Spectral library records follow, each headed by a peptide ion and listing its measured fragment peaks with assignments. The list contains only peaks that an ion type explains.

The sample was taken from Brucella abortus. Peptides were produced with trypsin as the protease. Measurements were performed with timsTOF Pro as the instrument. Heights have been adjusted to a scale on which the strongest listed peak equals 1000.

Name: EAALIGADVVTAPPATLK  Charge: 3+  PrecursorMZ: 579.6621
- 201.088 (48) = b2
- 244.093 (24) = internal GAD
- 254.113 (49) = b3-H2O
- 313.699 (153) = y6++
- 314.173 (27) = internal DVV
- 357.179 (64) = internal IGAD
- 357.212 (24) = a4
- 367.196 (25) = b4-H2O
- 385.208 (83) = b4
- 480.280 (125) = b5-H2O
- 498.290 (145) = b5
- 511.326 (26) = y5-H2O
- 529.337 (179) = y5
- 537.302 (39) = b6-H2O
- 555.311 (70) = b6
- 608.344 (24) = b7-H2O
- 608.375 (67) = y6-H2O
- 626.351 (46) = b7
- 626.388 (1000) = y6
- 697.425 (224) = y7
- 741.378 (44) = b8
- 798.473 (324) = y8
- 822.435 (24) = b9-H2O
- 840.435 (55) = b9
- 897.544 (113) = y9
Estimated confidence: very high